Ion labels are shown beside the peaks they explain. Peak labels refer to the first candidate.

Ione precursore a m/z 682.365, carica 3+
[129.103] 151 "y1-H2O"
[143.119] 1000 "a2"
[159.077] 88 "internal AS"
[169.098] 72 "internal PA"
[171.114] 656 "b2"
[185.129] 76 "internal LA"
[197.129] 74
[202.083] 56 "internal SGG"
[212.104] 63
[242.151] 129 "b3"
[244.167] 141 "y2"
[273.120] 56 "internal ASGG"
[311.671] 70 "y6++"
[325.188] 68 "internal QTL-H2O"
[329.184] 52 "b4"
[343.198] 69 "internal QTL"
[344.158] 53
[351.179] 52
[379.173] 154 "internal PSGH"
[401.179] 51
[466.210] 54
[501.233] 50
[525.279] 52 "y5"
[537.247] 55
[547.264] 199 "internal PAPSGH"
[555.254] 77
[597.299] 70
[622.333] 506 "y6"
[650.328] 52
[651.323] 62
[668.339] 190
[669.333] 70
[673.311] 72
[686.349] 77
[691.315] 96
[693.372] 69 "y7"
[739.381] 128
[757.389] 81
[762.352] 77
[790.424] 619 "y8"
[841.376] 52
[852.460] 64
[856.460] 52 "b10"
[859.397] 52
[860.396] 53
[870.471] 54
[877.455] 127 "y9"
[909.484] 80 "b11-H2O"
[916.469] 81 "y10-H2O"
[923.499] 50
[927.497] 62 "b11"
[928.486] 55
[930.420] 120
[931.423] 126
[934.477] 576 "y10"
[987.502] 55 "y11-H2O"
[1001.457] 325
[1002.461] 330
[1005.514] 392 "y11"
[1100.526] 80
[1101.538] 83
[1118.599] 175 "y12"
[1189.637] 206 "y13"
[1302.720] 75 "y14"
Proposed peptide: AVASGGAQTLALAGSPAPSGHPK, very strong
PTMs: none | Source protein: Opioid growth factor receptor (OGFR, Q9NZT2) | Observed mass: 2044.073 Da | Order taken from the database: A1-V2, G5-T9, S19-H21, P22-K23

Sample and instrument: Sampled organism(s): Homo sapiens. The data were collected using HCD fragmentation.